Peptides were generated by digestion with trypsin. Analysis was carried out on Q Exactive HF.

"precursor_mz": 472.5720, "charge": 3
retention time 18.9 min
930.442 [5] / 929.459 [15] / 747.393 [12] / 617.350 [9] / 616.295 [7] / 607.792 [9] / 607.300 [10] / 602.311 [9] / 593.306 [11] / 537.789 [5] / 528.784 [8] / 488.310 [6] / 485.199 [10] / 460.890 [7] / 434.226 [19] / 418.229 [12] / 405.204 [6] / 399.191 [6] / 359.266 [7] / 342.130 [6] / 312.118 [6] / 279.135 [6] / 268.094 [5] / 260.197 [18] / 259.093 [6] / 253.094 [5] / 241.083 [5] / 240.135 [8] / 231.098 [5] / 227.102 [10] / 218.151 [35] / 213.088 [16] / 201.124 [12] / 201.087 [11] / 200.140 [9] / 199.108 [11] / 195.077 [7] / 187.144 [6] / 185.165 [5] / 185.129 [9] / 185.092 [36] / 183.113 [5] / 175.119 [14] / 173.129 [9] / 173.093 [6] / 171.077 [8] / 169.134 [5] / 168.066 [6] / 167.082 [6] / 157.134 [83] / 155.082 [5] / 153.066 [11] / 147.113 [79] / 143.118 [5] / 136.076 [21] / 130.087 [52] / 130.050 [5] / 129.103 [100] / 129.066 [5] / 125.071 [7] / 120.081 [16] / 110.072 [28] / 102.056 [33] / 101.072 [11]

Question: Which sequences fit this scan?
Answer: DPEEAEKEEVIK
Estimated probability: 99%

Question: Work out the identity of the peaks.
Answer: 129.103 y1-H2O, 147.113 y1, 130.087 y1-NH3, 185.092 a2, 102.056 imm(E), 434.226 y11 3+, 260.197 y2, 213.088 b2, 593.306 y10-H2O 2+, 617.350 y5, 602.311 y10 2+, 528.784 y9-H2O 2+, 359.266 y3, 195.077 b2-H2O, 488.310 y4, 342.130 b3, 537.789 y9 2+